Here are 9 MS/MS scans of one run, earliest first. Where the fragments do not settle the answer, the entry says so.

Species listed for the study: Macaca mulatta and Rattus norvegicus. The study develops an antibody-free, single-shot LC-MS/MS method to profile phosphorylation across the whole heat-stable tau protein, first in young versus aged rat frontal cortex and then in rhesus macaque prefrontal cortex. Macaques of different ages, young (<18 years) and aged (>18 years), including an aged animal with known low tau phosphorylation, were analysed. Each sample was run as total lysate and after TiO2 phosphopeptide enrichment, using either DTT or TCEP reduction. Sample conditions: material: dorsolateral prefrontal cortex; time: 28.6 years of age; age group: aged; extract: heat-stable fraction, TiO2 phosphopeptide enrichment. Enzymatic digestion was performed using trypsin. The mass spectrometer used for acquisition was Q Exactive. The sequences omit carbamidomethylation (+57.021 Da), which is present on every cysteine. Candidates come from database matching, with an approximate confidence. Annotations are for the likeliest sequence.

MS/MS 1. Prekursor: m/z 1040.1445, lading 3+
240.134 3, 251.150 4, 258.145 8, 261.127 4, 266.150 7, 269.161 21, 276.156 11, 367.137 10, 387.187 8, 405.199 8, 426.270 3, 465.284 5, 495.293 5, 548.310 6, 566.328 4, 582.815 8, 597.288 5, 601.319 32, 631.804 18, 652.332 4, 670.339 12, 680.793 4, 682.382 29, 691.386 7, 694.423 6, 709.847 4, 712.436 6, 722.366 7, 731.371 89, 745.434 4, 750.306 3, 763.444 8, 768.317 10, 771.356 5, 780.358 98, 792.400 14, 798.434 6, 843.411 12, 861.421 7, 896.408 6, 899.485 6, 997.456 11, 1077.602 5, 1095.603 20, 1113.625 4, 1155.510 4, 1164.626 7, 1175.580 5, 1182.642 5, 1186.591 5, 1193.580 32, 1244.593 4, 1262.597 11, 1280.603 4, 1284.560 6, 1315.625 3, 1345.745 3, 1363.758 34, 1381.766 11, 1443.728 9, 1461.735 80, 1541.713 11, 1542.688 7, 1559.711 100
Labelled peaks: no assignments
Matches: unidentified

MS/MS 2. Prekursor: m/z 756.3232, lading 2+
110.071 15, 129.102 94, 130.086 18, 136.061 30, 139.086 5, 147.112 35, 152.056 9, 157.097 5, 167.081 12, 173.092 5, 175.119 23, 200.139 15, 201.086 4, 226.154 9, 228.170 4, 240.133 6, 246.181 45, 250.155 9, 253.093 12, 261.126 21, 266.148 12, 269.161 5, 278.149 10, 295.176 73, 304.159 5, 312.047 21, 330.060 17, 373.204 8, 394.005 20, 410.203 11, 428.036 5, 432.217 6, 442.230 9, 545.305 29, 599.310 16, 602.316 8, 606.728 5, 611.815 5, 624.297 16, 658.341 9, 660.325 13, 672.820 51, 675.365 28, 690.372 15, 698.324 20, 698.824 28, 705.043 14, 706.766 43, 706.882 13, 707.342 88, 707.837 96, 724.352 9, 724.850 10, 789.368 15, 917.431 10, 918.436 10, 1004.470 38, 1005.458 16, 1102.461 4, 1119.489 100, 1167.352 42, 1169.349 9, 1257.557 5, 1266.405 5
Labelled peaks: [(175.119, "y1"), (304.159, "y2"), (432.217, "y3"), (545.305, "y4"), (660.325, "y5"), (789.368, "y6"), (917.431, "y7"), (1004.470, "y8"), (1119.489, "y9"), (624.297, "y10^2"), (672.820, "y11^2"), (1102.461, "y9-17"), (167.081, "b2-98"), (295.176, "b3-98"), (410.203, "b4-98"), (707.342, "parent-98^2"), (918.436, "y7+i")]
Matches:
* S(+79.97)PKDSQEDLQER: 99%

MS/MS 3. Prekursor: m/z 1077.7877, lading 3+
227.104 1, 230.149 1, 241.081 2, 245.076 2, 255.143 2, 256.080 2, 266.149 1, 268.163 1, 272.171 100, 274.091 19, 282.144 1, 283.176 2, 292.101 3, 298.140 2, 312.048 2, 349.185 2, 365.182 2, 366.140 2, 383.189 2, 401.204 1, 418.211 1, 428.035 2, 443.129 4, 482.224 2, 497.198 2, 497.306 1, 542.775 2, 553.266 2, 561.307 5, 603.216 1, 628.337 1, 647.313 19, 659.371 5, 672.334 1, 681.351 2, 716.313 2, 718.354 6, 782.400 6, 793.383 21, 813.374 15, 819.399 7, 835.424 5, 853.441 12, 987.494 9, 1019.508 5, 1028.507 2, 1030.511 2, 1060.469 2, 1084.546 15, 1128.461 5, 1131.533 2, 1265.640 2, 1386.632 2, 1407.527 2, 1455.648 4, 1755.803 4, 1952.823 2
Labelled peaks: [(272.171, "y2"), (647.313, "y5"), (718.354, "y6"), (819.399, "y7"), (987.494, "y9"), (1084.546, "y10"), (542.775, "y10^2"), (782.400, "b8"), (853.441, "b9"), (1386.632, "b14"), (255.143, "y2-17"), (401.204, "y7-18^2"), (283.176, "b3-18"), (383.189, "b8-17^2"), (835.424, "b9-18"), (1019.508, "b11-98"), (1455.648, "b15-98"), (230.149, "internal TK"), (266.149, "internal PPA"), (282.144, "internal PSP"), (298.140, "internal PAE"), (482.224, "internal PSPAE"), (553.266, "internal PSPAEA")]
Matches:
* ATKPSPAEAPS(+79.97)PTAS(+79.97)PSGDAS(+79.97)PPATAPYDPR: 75%
* ATKPSPAEAPS(+79.97)PTAS(+79.97)PS(+79.97)GDASPPATAPYDPR: 5%

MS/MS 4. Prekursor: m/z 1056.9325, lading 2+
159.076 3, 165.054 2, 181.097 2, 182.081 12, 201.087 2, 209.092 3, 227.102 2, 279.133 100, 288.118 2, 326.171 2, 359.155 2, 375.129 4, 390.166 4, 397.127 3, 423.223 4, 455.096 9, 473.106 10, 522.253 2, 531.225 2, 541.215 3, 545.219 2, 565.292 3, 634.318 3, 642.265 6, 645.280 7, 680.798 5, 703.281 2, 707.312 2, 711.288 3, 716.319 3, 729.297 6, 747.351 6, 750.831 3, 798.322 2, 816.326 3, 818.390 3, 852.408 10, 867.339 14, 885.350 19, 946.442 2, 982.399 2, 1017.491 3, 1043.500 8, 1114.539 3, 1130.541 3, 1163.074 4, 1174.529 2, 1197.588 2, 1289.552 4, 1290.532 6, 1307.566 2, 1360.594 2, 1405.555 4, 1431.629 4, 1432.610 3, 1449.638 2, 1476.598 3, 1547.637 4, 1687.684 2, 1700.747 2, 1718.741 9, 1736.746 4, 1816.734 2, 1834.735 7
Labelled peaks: [(182.081, "y1"), (279.133, "y2"), (1130.541, "y11"), (541.215, "b5"), (642.265, "b6"), (729.297, "b7"), (816.326, "b8"), (1290.532, "b12"), (1405.555, "b13"), (703.281, "b13^2"), (1476.598, "b14"), (1547.637, "b15"), (1834.735, "b18"), (390.166, "y3-18"), (711.288, "b7-18"), (798.322, "b8-18"), (885.350, "b9-98"), (982.399, "b10-98"), (1307.566, "b13-98"), (1449.638, "b15-98"), (1687.684, "b17-18"), (1736.746, "b18-98"), (1816.734, "b18-18"), (159.076, "internal AS"), (201.087, "internal AE"), (209.092, "internal EP-18"), (227.102, "internal EP"), (288.118, "internal SAE"), (326.171, "internal PID"), (359.155, "internal ASAE"), (423.223, "internal PPID")]
Matches:
* TAACHTSSS(+79.97)PPIDAASAEPY: 95%

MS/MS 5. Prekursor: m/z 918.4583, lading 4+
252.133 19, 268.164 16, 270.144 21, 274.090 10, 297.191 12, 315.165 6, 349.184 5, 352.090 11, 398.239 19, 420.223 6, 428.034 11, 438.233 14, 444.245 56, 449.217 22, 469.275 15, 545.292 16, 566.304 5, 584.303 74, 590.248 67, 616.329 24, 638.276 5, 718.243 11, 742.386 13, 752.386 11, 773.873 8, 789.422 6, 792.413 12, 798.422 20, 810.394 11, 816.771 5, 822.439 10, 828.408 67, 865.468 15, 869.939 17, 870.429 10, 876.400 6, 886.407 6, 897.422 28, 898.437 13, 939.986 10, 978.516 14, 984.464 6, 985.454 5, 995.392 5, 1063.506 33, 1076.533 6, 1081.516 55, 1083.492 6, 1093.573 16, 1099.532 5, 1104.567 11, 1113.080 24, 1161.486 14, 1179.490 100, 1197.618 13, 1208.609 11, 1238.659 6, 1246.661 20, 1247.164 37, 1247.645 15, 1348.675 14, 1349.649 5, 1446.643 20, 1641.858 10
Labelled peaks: [(444.245, "y4"), (545.292, "y5"), (616.329, "y6"), (828.408, "y8"), (1179.490, "y11"), (590.248, "y11^2"), (1446.643, "y14"), (270.144, "b3"), (398.239, "b4"), (469.275, "b5"), (584.303, "b6"), (752.386, "b8"), (865.468, "b9"), (810.394, "y8-18"), (897.422, "y9-98"), (449.217, "y9-98^2"), (984.464, "y10-98"), (1081.516, "y11-98"), (1161.486, "y11-18"), (1348.675, "y14-98"), (252.133, "b3-18"), (268.164, "internal PAV"), (297.191, "internal PAK"), (315.165, "internal KAD"), (352.090, "internal PSS(+79.97)"), (438.233, "internal PAPTA")]
Matches:
* TPAKADPALLN(+0.98)NHSNLKPAPTAPAVPSS(+79.97)PDATPEAK selected as M+1: 65%
* TPAKADPALLNNHSNLKPAPTAPAVPSS(+79.97)PDATPEAK selected as M+2: 10%
* TPAKADPALLNN(+0.98)HSNLKPAPTAPAVPSS(+79.97)PDATPEAK selected as M+1: 10%
* TPAKADPALLNNHSN(+0.98)LKPAPTAPAVPSS(+79.97)PDATPEAK selected as M+1: 10%

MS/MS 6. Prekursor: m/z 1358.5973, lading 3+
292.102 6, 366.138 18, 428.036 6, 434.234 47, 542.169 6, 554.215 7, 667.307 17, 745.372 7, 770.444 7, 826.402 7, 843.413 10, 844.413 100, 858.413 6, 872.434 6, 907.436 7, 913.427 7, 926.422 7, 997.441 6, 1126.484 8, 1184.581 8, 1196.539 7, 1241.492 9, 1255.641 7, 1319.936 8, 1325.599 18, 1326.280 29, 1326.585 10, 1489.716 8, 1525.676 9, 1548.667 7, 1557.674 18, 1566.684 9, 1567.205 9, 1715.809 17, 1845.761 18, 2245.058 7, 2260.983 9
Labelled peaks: [(434.234, "y4"), (844.413, "y8"), (554.215, "b5"), (667.307, "b6"), (926.422, "b8"), (997.441, "b9"), (1126.484, "b10"), (1241.492, "b11"), (1845.761, "b17"), (826.402, "y8-18"), (913.427, "y9-98"), (1184.581, "y12-98"), (1255.641, "y13-98"), (1489.716, "y15-98"), (745.372, "y15-98^2"), (1715.809, "y17-98"), (858.413, "y17-98^2"), (1548.667, "b14-18"), (1325.599, "parent-98^3")]
Matches:
* EETGHLMQAEDTSHHAAPMSVPEPHAATVS(+79.97)PPTDGTTR selected as M+1: 85%

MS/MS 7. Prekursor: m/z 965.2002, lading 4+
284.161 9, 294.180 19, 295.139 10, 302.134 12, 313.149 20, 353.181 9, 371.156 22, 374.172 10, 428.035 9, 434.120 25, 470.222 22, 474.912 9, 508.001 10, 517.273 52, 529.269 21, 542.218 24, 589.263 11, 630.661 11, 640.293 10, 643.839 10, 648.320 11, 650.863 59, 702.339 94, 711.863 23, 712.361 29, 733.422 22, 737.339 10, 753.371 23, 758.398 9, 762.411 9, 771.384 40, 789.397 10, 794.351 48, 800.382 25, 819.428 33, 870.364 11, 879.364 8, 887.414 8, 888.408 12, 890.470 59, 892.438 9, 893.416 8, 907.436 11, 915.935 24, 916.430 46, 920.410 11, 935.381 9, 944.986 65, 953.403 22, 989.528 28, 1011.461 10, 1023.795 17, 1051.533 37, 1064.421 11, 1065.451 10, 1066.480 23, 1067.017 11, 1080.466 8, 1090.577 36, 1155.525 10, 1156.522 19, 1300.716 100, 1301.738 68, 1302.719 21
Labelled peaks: [(517.273, "y5"), (819.428, "y8"), (890.470, "y9"), (989.528, "y10"), (1090.577, "y11"), (1300.716, "y13"), (650.863, "y13^2"), (758.398, "y15^2"), (944.986, "y18^2"), (302.134, "b3"), (789.397, "b8"), (371.156, "b4-18"), (470.222, "b5-18"), (771.384, "b8-18"), (295.139, "internal PSQ-18"), (313.149, "internal PSQ"), (374.172, "internal PFE"), (589.263, "internal PFESQ")]
Matches:
* TAESVTSLPSQNNGTTS(+79.97)PDPFESQPLTVASSKPSSAR selected as M+2: 40%
* TAESVTSLPS(+79.97)QNN(+0.98)GTTSPDPFESQPLTVASSKPSSAR selected as M+1: 15%
* TAESVTSLPSQNNGTT(+79.97)SPDPFESQPLTVASSKPSSAR selected as M+2: 5%
* TAESVTSLPS(+79.97)QNNGTTSPDPFESQPLTVASSKPSSAR selected as M+2: 5%

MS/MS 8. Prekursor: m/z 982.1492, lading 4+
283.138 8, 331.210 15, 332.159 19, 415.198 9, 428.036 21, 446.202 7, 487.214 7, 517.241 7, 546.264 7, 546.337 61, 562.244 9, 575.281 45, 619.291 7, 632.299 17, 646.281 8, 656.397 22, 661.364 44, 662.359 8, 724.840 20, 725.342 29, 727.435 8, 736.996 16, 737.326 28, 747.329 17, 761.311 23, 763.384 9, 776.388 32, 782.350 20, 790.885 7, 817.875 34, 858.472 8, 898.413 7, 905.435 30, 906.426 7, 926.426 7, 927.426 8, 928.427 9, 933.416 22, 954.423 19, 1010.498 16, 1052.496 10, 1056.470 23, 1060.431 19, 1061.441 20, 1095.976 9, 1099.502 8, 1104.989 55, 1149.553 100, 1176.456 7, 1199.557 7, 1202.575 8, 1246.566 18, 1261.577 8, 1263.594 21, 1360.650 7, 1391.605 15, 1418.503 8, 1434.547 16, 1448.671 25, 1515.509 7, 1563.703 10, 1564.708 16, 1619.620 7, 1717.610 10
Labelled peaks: [(331.210, "y3"), (546.337, "y5"), (661.364, "y6"), (776.388, "y7"), (905.435, "y8"), (1052.496, "y9"), (1149.553, "y10"), (575.281, "y10^2"), (1263.594, "y11"), (632.299, "y11^2"), (1448.671, "y14"), (724.840, "y14^2"), (1563.703, "y15"), (782.350, "y15^2"), (817.875, "y16^2"), (1060.431, "y30^3"), (283.138, "b3"), (446.202, "b4"), (517.241, "b5"), (747.329, "b7"), (933.416, "b8"), (1246.566, "y11-17"), (1095.976, "y22-98^2"), (1619.620, "b15-18"), (332.159, "internal PYA"), (725.342, "y14^2+i"), (1564.708, "y15+i")]
Matches:
* GQPYATEWSDDESGNPFGGS(+79.97)EAN(+0.98)GGANPFEDDSKGVR: 90%

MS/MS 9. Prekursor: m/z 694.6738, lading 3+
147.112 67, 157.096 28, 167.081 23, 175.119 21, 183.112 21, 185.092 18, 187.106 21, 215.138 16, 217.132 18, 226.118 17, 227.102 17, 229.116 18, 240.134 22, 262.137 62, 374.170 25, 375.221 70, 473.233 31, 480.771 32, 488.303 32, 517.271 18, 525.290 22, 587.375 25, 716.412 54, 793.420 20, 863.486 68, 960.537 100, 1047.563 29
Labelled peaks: [(147.112, "y1"), (262.137, "y2"), (375.221, "y3"), (488.303, "y4"), (587.375, "y5"), (716.412, "y6"), (863.486, "y7"), (960.537, "y8"), (480.771, "y8^2"), (1047.563, "y9"), (157.096, "b2"), (167.081, "internal SP-18"), (185.092, "internal SP"), (227.102, "internal PE"), (229.116, "internal EV"), (374.170, "internal PFE"), (473.233, "internal PFEV")]
Matches:
* GVIEKDS(+79.97)PESPFEVIIDK: 98%